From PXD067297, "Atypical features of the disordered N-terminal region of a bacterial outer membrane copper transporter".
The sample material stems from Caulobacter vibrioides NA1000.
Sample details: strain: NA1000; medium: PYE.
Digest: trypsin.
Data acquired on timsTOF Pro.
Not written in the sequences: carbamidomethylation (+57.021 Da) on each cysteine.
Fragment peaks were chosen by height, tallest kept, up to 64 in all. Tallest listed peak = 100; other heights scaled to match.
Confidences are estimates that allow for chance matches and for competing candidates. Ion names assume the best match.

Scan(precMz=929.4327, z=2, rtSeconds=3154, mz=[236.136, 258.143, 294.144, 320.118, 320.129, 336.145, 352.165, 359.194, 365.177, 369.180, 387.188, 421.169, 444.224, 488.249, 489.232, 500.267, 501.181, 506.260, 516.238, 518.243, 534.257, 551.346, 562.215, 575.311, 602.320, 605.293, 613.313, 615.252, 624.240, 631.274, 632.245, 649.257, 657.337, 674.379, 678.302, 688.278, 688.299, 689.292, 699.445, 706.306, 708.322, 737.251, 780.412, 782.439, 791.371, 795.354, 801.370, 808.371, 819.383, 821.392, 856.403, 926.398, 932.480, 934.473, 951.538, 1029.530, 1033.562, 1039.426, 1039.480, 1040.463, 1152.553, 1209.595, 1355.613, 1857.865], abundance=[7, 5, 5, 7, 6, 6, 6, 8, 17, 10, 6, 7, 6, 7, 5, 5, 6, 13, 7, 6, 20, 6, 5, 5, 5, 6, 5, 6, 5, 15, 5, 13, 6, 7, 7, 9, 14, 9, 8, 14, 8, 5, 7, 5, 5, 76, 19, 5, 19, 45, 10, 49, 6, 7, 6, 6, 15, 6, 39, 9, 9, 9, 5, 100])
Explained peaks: 258.14 is internal SIG | 359.19 is a4 | 369.18 is b4-H2O | 387.19 is b4 | 506.26 is a5 | 516.24 is b5-H2O | 534.26 is b5 | 605.29 is y11(2+) | 631.27 is b6-H2O | 688.30 is b7-H2O | 706.31 is b7 | 708.32 is y6 | 795.35 is y7 | 801.37 is b8-H2O | 819.38 is b8 | 821.39 is y15(2+) | 856.40 is y16-NH3(2+) | 926.40 is y8 | 932.48 is b9 | 1039.48 is y9 | 1152.55 is y10 | 1209.60 is y11 | 1857.87 is precursor
Sequence: ESIGFDGLLMSDDLSMK
Match confidence: firm, 99%
Molecular formula: C79H128N18O29S2 | Monoisotopic mass: 1856.8536 Da | Error: -1.5 ppm | Observed mass: 1856.851 Da | Order taken from the database: E1-S2, I3-G4, D12-K17